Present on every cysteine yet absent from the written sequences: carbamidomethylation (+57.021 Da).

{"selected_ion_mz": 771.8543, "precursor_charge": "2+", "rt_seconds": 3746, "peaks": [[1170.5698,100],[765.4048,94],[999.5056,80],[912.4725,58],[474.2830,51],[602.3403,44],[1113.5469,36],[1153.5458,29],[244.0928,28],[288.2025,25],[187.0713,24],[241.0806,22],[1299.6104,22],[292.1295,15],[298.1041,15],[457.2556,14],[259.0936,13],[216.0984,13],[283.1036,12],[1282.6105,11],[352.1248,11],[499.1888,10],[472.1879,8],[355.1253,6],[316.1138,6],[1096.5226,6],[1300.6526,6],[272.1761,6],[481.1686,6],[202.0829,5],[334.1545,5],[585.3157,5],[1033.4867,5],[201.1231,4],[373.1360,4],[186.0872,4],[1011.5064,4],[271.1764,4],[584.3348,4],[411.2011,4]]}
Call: GGEEGNSFYQWLR
Chance of being right: 0.99
Mods: none
Mass error: +2.7 ppm
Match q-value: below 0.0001
Source protein: Uncharacterized protein (LMXM_31_3010, E9B384)
Position in protein: 568-580
Organism: Leishmania mexicana
Peaks accounted for: y9 (1170.5698) | y5 (765.4048) | y7 (999.5056) | y6 (912.4725) | y3 (474.2830) | y4 (602.3403) | y8 (1113.5469) | y9-NH3 (1153.5458) | b3 (244.0928) | y2 (288.2025) | internal-GE (187.0713) | internal-EE-H2O (241.0806) | y10 (1299.6104) | internal-YQ (292.1295) | internal-GEE-H2O (298.1041) | y3-NH3 (457.2556) | internal-EE (259.0936) | a3 (216.0984) | b4-H2O (355.1253) | internal-GEE (316.1138) | y8-NH3 (1096.5226) | internal-NS (202.0829) | y4-NH3 (585.3157) | b4 (373.1360) | y2-NH3 (271.1764) | y4-H2O (584.3348)

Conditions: Sample: Leishmania mexicana MHOM/GT/2001/U1103. Conditions of this sample: strain: MHOM/GT/2001/U1103 Cas9 T7; material: flagellar skeletons (axonemes) of promastigotes; genotype: parental (Cas9 T7); extract: detergent- and salt-insoluble flagellar skeleton fraction. Proteolysis was carried out with trypsin. For these measurements the instrument was Q Exactive and fragmentation was done by HCD.